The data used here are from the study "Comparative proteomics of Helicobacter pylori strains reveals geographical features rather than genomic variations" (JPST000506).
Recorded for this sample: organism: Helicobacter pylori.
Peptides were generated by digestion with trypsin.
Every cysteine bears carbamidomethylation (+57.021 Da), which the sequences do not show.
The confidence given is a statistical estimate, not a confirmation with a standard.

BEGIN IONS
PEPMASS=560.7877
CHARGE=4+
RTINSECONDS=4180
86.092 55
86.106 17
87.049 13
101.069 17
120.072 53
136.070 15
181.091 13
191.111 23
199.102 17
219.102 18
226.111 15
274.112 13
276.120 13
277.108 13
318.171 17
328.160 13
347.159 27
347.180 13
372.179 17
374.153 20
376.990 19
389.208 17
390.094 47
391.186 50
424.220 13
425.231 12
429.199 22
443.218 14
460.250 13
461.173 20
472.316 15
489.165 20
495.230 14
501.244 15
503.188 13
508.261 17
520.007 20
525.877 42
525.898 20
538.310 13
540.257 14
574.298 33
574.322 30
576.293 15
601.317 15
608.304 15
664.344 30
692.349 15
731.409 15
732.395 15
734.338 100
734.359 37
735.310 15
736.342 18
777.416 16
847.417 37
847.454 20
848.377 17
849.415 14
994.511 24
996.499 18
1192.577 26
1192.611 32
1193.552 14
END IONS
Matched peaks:
574.322 y5
734.359 y6 +C
847.417 y7 +I
424.220 y7++
994.511 y8 +F
1192.611 y10 +PT
732.395 y13++ +SAL
664.344 b6
777.416 b7 +L
Shortlist:
1) AFQFLGLSALPTFICNDVVK, 90%
Modified residues: only the fixed ones | Formula: C105H162N24O28S | Theoretical neutral mass: 2239.1711 Da | Error: -22.0 ppm | Intensity explained: 17% | Bond coverage: 7 of 19 | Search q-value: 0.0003 | Precursor neutral mass: 2239.122 Da | Residues the ladder does not order: A1-G6, S8-L10, P11-T12, N16-K20